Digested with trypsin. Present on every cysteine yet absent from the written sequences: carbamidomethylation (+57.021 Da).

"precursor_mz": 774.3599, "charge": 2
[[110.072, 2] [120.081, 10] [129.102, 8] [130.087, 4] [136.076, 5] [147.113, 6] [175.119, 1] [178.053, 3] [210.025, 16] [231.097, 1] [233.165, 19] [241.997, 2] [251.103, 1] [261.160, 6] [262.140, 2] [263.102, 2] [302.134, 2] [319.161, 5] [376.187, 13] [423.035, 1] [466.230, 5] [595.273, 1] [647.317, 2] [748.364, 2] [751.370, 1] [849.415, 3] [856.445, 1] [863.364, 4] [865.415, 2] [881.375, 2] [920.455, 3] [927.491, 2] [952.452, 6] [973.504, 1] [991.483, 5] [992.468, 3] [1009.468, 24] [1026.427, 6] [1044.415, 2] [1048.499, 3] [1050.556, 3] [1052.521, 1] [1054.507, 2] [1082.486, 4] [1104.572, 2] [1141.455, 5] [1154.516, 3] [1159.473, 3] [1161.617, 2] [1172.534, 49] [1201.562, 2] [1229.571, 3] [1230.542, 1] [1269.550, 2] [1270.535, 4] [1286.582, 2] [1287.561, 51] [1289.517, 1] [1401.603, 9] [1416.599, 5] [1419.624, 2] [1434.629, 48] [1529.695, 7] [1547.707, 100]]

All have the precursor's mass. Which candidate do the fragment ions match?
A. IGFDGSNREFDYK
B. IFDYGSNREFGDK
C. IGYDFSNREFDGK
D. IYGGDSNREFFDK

Answer: B

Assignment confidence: 99%
Interpreted peaks: 120.08 immonium F, 129.10 y1-H2O, 130.09 y1-NH3, 136.08 immonium Y, 147.11 y1, 233.17 a2, 261.16 b2, 262.14 y2, 263.10 internal FD, 302.13 y3-NH3, 319.16 y3, 376.19 b3, 466.23 y4, 595.27 y5, 751.37 y6, 865.42 y7, 952.45 y8, 1009.47 y9, 1082.49 b9, 1154.52 y10-H2O, 1172.53 y10, 1269.55 b11-NH3, 1270.54 y11-NH3, 1286.58 b11, 1287.56 y11, 1401.60 b12, 1434.63 y12, 1547.71 parent